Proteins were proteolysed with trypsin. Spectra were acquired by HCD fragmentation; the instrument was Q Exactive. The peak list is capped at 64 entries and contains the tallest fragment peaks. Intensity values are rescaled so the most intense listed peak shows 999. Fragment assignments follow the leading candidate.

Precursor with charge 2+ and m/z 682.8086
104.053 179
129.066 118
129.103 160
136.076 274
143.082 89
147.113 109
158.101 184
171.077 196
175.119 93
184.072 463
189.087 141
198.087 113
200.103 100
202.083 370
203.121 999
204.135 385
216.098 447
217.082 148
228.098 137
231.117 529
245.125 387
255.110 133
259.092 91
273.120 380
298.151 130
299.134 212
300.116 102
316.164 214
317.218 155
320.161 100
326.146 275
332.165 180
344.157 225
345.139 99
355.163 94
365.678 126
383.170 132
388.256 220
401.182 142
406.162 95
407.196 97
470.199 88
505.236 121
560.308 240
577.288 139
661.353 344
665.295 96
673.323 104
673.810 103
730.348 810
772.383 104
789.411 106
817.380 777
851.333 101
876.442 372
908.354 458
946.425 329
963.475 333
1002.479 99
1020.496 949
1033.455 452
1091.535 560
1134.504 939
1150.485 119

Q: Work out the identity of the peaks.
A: y1 +R 175.119, y5 505.236, y7 +PQ 730.348, y7^2+ 365.678, y8 +S 817.380, y9 +E 946.425, y10 +S 1033.455, y11 +T 1134.504, b2 +MV 231.117, b3 +T 332.165, y3-NH3 344.157, b4-H2O 401.182, a2 203.121, p-H2O^2+ 673.810, immonium M 104.053

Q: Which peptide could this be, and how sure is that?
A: MVTSESPQSGGER
Reliability: high, 99%
Looks chimeric with: GSGAAGSSQTGDALGK, charge 2, m/z 682.33; its peaks: y1 147.113, b3 202.083, y2 204.135, b4 273.120, y3 317.218, y4 388.256, y6 560.308, y7 661.353, y8 789.411, y9 876.442, y10 963.475, y11 1020.496, y12 1091.535